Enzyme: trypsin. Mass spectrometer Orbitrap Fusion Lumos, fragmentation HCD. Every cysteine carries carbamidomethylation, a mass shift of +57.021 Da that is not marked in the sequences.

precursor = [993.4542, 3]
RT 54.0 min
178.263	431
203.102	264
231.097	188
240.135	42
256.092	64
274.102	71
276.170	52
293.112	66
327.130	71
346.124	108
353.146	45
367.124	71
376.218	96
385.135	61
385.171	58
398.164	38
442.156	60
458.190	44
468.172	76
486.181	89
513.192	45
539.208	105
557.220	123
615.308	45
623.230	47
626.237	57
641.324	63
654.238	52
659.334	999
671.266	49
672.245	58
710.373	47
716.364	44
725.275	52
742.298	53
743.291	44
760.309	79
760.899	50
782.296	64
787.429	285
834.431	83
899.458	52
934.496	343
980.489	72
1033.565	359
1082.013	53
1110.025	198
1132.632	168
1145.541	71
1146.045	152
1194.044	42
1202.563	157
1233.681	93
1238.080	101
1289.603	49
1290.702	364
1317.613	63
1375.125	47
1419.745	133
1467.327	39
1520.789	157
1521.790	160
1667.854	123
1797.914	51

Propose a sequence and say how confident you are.
1. TEDGTANAGSDYEFTEGTVVFKPGETQK - 99%

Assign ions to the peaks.
203.102 = a2; 231.097 = b2; 256.092 = int DGT-18; 274.102 = int DGT; 276.170 = int FK; 293.112 = int YE; 346.124 = b3; 376.218 = y3; 385.135 = b4-18; 385.171 = int PGET; 486.181 = b5-18; 557.220 = b6-18; 641.324 = y6-18; 659.334 = y6; 671.266 = b7-18; 672.245 = b7-17; 710.373 = y13(2+); 742.298 = b8-18; 760.309 = b8; 760.899 = y14(2+); 787.429 = y7; 834.431 = y15(2+); 934.496 = y8; 980.489 = y17(2+); 1033.565 = y9; 1110.025 = y20(2+); 1132.632 = y10; 1145.541 = y21(2+); 1146.045 = y21(2+) M+1; 1194.044 = y22-17(2+); 1202.563 = y22(2+); 1233.681 = y11; 1238.080 = y23(2+); 1290.702 = y12; 1419.745 = y13; 1520.789 = y14; 1521.790 = y14 M+1; 1667.854 = y15